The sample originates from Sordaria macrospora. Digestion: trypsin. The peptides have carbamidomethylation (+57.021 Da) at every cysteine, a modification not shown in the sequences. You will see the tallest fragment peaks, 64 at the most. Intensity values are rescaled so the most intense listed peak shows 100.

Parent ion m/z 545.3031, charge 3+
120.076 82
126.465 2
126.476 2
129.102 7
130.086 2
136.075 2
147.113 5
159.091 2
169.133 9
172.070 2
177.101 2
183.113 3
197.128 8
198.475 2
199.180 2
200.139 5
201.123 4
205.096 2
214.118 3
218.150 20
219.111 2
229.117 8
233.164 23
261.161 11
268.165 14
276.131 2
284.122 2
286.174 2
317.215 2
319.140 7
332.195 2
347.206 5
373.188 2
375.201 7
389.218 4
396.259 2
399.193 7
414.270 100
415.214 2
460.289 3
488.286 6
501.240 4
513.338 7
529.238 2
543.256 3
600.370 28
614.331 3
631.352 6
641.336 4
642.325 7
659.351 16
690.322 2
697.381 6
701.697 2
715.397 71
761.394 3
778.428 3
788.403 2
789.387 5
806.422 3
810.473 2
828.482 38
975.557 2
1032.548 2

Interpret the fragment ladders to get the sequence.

The precursor's neutral mass is 1632.887 Da, given m/z 545.3031 and charge 3+.

The y ladder begins at 19.018 (water plus a proton) and is read from the C-terminus:
y1 147.113: +128.095 = K
y2 218.150: +71.037 = A
y3 317.215: +99.065 = V
y4 414.270: +97.055 = P
y5 513.338: +99.068 = V
y6 600.370: +87.032 = S
y7 715.397: +115.027 = D
y8 828.482: +113.085 = L/I
y9 975.557: +147.075 = F
Beyond the last y ion, up to the whole peptide (MH+): 658.34 = a stretch that the mass alone does not identify

b ions: N-terminus first, starting mass one proton (1.007):
b2 261.161: +260.154 = a gap that could be F + L/I
b3 332.195: +71.034 = A
b4 389.218: +57.023 = G
b5 488.286: +99.068 = V
b7 659.351: +171.065 = a gap that could be G + N
b8 806.422: +147.071 = F

Together the steps give [gap 260.154]AGV[gap 171.065]FLDSVPVAK, with each open stretch written as its mass. I and L are not distinguished.

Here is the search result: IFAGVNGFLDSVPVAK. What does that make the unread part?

- IF: calculated 260.152, observed 260.154
- NG: calculated 171.064, observed 171.065
Peptide mass: 1632.888 Da (calculated).

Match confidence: 0.99
Fragment assignments: 147.113 y1 | 218.150 y2 | 317.215 y3 | 414.270 y4 | 513.338 y5 | 600.370 y6 | 715.397 y7 | 828.482 y8 | 975.557 y9 | 261.161 b2 | 332.195 b3 | 389.218 b4 | 488.286 b5 | 659.351 b7 | 806.422 b8 | 129.102 y1-H2O | 130.086 y1-NH3 | 200.139 y2-H2O | 201.123 y2-NH3 | 396.259 y4-H2O | 697.381 y7-H2O | 810.473 y8-H2O | 641.336 b7-H2O | 642.325 b7-NH3 | 788.403 b8-H2O | 789.387 b8-NH3 | 233.164 a2 | 460.289 a5 | 631.352 a7 | 778.428 a8 | 169.133 internal-VP-CO | 172.070 internal-NG | 177.101 internal-GF-CO | 197.128 internal-VP | 205.096 internal-GF | 214.118 internal-VN | 219.111 internal-FA | 229.117 internal-LD | 268.165 internal-PVA | 319.140 internal-NGF | 375.201 internal-FAGV